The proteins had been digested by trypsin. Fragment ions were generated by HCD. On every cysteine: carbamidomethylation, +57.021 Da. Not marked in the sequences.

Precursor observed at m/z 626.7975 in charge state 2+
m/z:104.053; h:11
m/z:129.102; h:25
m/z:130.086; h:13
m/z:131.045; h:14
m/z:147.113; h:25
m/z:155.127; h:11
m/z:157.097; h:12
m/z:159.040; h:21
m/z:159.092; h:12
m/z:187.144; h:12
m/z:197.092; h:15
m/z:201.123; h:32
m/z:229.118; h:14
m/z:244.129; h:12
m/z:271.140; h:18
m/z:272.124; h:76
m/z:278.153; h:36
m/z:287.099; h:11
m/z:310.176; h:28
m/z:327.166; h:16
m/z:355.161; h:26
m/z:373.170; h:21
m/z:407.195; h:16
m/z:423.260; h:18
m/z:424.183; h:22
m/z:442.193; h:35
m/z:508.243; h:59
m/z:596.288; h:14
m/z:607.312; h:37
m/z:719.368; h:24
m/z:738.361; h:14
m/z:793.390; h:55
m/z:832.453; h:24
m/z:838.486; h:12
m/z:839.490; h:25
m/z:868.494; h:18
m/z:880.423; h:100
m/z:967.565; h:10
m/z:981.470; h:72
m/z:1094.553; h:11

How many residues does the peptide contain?
A total of 10 residues.

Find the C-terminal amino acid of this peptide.
Lysine [K].

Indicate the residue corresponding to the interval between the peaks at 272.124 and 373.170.
A residue mass of 101.048, that of threonine (T), matches the observed gap of 101.046.

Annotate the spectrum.
147.113 (y1), 278.153 (y2), 407.195 (y3), 508.243 (y4), 607.312 (y5), 793.390 (y6), 880.423 (y7), 981.470 (y8), 1094.553 (y9), 159.040 (b1), 272.124 (b2), 373.170 (b3), 129.102 (y1-18), 130.086 (y1-17), 355.161 (b3-18), 442.193 (b4-18), 131.045 (a1), 244.129 (a2), 201.123 (int(VT)), 104.053 (immonium M), 159.092 (immonium W)

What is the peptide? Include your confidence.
{"(+43.01)-DLTSWVTEMK": 0.99}